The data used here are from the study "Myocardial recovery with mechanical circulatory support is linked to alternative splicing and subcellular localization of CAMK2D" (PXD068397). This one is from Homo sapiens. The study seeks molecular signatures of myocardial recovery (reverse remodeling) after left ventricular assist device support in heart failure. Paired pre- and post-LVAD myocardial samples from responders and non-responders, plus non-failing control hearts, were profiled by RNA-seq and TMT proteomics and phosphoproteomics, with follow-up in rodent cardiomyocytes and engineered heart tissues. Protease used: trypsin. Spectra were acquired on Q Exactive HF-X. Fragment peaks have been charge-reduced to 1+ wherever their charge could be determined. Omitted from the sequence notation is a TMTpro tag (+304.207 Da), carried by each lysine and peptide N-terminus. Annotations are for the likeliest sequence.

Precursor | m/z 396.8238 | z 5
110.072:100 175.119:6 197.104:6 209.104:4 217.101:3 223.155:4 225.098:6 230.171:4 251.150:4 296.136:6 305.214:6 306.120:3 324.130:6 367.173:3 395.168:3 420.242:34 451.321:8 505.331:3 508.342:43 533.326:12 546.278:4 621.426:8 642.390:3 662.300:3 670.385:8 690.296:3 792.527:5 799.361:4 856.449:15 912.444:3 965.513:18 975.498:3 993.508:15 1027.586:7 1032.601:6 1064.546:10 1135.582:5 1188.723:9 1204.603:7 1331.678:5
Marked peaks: 451.321 (y1); 508.342 (y2); 621.426 (y3); 420.242 (b1); 533.326 (b2); 670.385 (b3); 856.449 (b5); 993.508 (b6); 1064.546 (b7); 1135.582 (b8); 975.498 (b6-18); 1204.603 (b9-18); 505.331 (a2); 642.390 (a3); 965.513 (a6); 197.104 (internal-SH-28); 209.104 (internal-HA); 223.155 (internal-LH-28); 225.098 (internal-SH); 251.150 (internal-LH); 296.136 (internal-ASH); 324.130 (internal-HAD); 367.173 (internal-HAAS); 395.168 (internal-ADHA); 110.072 (imm(H)); 305.214 (tag ion)
Best hit: DLHADHAASHIGK
P(correct): 99%
PTMs: only the fixed ones
Calculated mass: 1979.0834 Da
Error: -0.4 ppm
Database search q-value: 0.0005
From protein: NADH dehydrogenase (ubiquinone) complex I, assembly factor 6 (NDUFAF6, Q330K2)
Location: 197-209